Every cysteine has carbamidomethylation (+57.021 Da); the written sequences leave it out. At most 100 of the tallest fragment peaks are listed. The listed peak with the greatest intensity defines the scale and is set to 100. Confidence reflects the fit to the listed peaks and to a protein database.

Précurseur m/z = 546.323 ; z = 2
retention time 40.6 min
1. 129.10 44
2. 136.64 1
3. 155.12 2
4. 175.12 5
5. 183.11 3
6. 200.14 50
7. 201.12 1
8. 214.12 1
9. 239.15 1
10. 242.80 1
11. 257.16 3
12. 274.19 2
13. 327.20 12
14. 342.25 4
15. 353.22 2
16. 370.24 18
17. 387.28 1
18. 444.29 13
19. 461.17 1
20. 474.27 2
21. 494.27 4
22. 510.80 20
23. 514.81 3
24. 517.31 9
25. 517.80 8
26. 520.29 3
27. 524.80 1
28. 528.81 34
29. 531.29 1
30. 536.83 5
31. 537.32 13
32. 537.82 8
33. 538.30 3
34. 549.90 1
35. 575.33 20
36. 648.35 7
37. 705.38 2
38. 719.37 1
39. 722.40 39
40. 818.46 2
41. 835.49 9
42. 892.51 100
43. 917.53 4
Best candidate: AKGLFMGLVR, 99%
PTMs: none | Formula: C50H86N14O11S | Intensity explained: 69% | Backbone bonds with an ion: 9 of 9
Identified fragments:
| m/z | ion |
|---|---|
| 175.12 | y1 |
| 183.11 | b2-NH3 |
| 200.14 | b2 |
| 239.15 | b3-H2O |
| 257.16 | b3 |
| 274.19 | y2 |
| 353.22 | b4-NH3 |
| 370.24 | b4 |
| 387.28 | y3 |
| 444.29 | y4 |
| 510.80 | y9(2+) |
| 517.31 | b5 |
| 537.32 | precursor-H2O(2+) |
| 575.33 | y5 |
| 648.35 | b6 |
| 705.38 | b7 |
| 722.40 | y6 |
| 818.46 | b8 |
| 835.49 | y7 |
| 892.51 | y8 |
| 917.53 | b9 |

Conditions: The sample: run type: standard. Fragmentation technique: HCD. Sample: chemically synthesised peptides.